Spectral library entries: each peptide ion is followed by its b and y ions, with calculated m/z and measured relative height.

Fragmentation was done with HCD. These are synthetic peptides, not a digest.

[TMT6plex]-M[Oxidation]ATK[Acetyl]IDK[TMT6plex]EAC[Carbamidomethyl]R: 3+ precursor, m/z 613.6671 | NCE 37
m/z 175.1190 (I 31) = y1
m/z 335.1496 (I 4) = y2
m/z 377.2056 (I 4) = b1
m/z 406.1867 (I 26) = y3
m/z 446.7473 (I 100) = y5²⁺
m/z 504.2607 (I 7) = y6²⁺
m/z 535.2293 (I 5) = y4
m/z 549.2904 (I 2) = b3
m/z 560.8027 (I 4) = y7²⁺
m/z 645.8555 (I 34) = y8²⁺
m/z 696.3793 (I 12) = y9²⁺
m/z 717.4073 (I 5) = b8²⁺
m/z 719.3959 (I 5) = b4
m/z 731.8979 (I 44) = y10²⁺
m/z 752.9259 (I 3) = b9²⁺
m/z 832.9412 (I 5) = b10²⁺
m/z 892.4872 (I 7) = y5
m/z 947.5070 (I 5) = b6
m/z 1007.5142 (I 3) = y6

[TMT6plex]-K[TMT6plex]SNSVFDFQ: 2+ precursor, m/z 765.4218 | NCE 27
m/z 147.0764 (I 7) = y1
m/z 294.1448 (I 7) = y2
m/z 409.1718 (I 1) = y3
m/z 438.2712 (I 3) = b4²⁺
m/z 487.8054 (I 11) = b5²⁺
m/z 556.2402 (I 2) = y4
m/z 561.3396 (I 13) = b6²⁺
m/z 587.4281 (I 2) = b1
m/z 618.8531 (I 100) = b7²⁺
m/z 692.3873 (I 35) = b8²⁺
m/z 875.5351 (I 1) = b4
m/z 974.6035 (I 4) = b5
m/z 1121.6719 (I 2) = b6
m/z 1236.6989 (I 4) = b7
m/z 1383.7672 (I 2) = b8

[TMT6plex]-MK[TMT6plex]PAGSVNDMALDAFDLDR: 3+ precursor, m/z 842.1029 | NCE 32
m/z 175.1190 (I 30) = y1
m/z 359.7379 (I 13) = b2²⁺
m/z 361.2107 (I 4) = b1
m/z 403.2299 (I 26) = y3
m/z 443.7829 (I 4) = b4²⁺
m/z 472.2936 (I 9) = b5²⁺
m/z 515.8096 (I 22) = b6²⁺
m/z 518.2569 (I 4) = y4
m/z 565.3438 (I 17) = b7²⁺
m/z 622.3653 (I 17) = b8²⁺
m/z 665.3253 (I 4) = y5
m/z 679.8788 (I 100) = b9²⁺
m/z 718.4686 (I 9) = b2
m/z 736.3624 (I 35) = y6
m/z 745.3990 (I 30) = b10²⁺
m/z 780.9175 (I 39) = b11²⁺
m/z 837.4596 (I 13) = b12²⁺
m/z 851.3893 (I 17) = y7
m/z 894.9731 (I 26) = b13²⁺
m/z 930.4916 (I 9) = b14²⁺
m/z 964.4734 (I 17) = y8
m/z 1035.5105 (I 17) = y9
m/z 1061.5393 (I 9) = b16²⁺
m/z 1166.5510 (I 13) = y10
m/z 1175.5948 (I 4) = b18²⁺
m/z 1281.5780 (I 4) = y11
m/z 1395.6208 (I 4) = y12

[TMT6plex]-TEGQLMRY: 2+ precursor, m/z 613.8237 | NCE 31
m/z 182.0812 (I 16) = y1
m/z 331.2179 (I 20) = b1
m/z 338.1823 (I 7) = y2
m/z 460.2605 (I 30) = b2
m/z 469.2228 (I 7) = y3
m/z 517.2819 (I 12) = b3
m/z 523.2867 (I 81) = b7²⁺
m/z 582.3068 (I 12) = y4
m/z 645.3405 (I 99) = b4
m/z 758.4246 (I 100) = b5
m/z 767.3868 (I 49) = y6
m/z 889.4651 (I 53) = b6
m/z 896.4294 (I 34) = y7